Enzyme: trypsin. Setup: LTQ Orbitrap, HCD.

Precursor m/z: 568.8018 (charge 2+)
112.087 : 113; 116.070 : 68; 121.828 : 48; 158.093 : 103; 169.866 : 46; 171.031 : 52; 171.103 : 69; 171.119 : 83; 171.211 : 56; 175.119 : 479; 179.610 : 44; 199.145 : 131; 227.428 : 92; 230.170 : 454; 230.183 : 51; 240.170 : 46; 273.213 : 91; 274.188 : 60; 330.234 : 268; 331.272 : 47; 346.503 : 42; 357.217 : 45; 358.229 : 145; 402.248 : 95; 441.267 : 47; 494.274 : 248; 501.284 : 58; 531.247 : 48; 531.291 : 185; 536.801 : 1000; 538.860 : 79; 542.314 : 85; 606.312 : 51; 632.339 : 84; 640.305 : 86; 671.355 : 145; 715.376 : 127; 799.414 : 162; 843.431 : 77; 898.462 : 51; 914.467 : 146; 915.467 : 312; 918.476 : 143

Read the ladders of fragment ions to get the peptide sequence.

Given a precursor m/z of 568.8018 and a charge of 2+, the neutral mass equals 1135.589 Da.

Beginning at water plus a proton (19.018), read the y ions from the C-terminus:
y1 175.119: +156.101 = R
y2 274.188: +99.069 = V
y3 402.248: +128.060 = Q
y4 531.291: +129.043 = E
y5 632.339: +101.048 = T
From the last y ion to the intact peptide (MH+): 504.26 = perhaps M(+15.99) + Q, after taking off the terminal +229.16 (order unknown)

Reading from the N-terminal end, the b series starts at a proton (1.007):
b1 358.229: +357.222 = Q with the terminal +229.16
b3 606.312: +248.083 = perhaps M(+15.99) + T (order unknown)

The complement of y 632.339 lies 147.04 from b 358.229: M(+15.99)

Matched to (tmt)-QM(ox)TEQVR, 1135.586 Da calc.

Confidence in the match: confident, 99%
Ion assignments: imm R-NH3 at 112.09 | y1-NH3 at 158.09 | y1 at 175.12 | whole tag at 230.17 | y2 at 274.19 | a1 at 330.23 | b1 at 358.23 | y3 at 402.25 | b2-CH4SO at 441.27 | y4 at 531.29 | precursor-CH4SO 2+ at 536.80 | b3-CH4SO at 542.31 | b3 at 606.31 | y5 at 632.34 | b4-CH4SO at 671.36 | y6-CH4SO at 715.38 | b5-CH4SO at 799.41